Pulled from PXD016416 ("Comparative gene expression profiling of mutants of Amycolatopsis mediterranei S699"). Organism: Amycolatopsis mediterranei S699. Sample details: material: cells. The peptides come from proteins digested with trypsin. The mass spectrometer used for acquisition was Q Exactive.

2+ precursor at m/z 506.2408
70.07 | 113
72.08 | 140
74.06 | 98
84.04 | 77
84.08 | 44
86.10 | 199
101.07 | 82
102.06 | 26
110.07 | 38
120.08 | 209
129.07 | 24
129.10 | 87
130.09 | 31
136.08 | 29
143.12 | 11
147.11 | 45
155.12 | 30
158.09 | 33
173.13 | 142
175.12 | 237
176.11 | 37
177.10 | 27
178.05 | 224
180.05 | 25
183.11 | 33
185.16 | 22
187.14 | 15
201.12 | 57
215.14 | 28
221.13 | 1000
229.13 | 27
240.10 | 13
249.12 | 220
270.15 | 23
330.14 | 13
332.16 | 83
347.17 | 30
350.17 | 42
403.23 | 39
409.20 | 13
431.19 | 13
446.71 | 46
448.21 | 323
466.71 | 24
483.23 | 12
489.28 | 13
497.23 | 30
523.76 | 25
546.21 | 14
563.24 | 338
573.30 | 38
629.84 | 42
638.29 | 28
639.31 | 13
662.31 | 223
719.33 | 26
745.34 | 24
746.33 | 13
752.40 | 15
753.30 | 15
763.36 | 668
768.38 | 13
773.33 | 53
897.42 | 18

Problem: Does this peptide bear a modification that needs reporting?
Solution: None to report.

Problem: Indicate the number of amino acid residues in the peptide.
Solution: 9 residues long.

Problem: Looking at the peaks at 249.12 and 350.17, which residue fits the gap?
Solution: Gap of 101.05 observed, consistent with residue mass 101.05 for threonine (T).

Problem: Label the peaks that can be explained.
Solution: 175.12 is y1 | 347.17 is y3 | 448.21 is y4 | 563.24 is y5 | 662.31 is y6 | 763.36 is y7 | 249.12 is b2 | 350.17 is b3 | 158.09 is y1-NH3 | 330.14 is y3-NH3 | 431.19 is y4-NH3 | 546.21 is y5-NH3 | 745.34 is y7-H2O | 746.33 is y7-NH3 | 446.71 is y8-H2O^2 | 332.16 is b3-H2O | 74.06 is a1 | 221.13 is a2 | 497.23 is parent-H2O^2 | 173.13 is int TV-CO | 183.11 is int TV-H2O | 201.12 is int TV | 72.08 is immonium V | 120.08 is immonium F

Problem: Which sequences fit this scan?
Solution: TFTVDTGDR
Reliability: 0.99

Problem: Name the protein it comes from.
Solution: Methyltransferase (RAM_04240, A0A9R0NRM6), residues 185 to 193.

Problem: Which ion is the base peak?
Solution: The m/z 221.13 peak is a2, meaning the first 2 residues (TF), charge 1+, minus CO.

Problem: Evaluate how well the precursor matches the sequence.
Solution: Theoretical m/z = 506.2407, thus error = +0.2 ppm.